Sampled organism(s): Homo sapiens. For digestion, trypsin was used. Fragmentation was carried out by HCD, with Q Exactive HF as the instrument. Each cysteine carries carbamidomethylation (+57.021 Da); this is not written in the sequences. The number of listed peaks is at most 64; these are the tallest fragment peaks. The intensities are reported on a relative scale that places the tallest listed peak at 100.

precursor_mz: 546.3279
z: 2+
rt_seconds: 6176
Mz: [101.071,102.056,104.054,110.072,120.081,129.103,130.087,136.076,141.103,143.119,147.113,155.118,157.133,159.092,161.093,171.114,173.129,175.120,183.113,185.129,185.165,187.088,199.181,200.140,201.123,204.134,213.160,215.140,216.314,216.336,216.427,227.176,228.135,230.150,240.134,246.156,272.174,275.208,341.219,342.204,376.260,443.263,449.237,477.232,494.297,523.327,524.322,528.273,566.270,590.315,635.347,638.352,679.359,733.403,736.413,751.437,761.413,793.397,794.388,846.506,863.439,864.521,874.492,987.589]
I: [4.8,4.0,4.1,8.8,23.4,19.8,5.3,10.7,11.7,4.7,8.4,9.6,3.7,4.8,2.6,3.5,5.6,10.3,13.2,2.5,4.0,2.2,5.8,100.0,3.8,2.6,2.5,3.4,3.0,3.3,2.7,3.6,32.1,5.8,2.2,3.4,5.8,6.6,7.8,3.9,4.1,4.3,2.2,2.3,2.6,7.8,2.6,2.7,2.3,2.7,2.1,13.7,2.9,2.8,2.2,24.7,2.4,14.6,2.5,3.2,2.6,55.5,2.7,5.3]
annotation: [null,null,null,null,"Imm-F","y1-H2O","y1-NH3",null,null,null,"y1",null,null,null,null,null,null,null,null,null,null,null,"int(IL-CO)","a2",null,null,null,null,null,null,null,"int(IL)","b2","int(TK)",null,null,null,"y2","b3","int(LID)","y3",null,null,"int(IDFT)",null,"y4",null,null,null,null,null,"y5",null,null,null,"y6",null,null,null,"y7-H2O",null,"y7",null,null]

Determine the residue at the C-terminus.
K (lysine).

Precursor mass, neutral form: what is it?
First m/z − 1.00728, then × 2: 1090.641 Da.

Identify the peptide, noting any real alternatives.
{"NILIDFTKK": "firm"}

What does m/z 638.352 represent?
Ion: y5. m/z: 638.352. Corresponds to the last 5 residues (DFTKK), charge 1+.

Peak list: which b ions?
b2 and b3.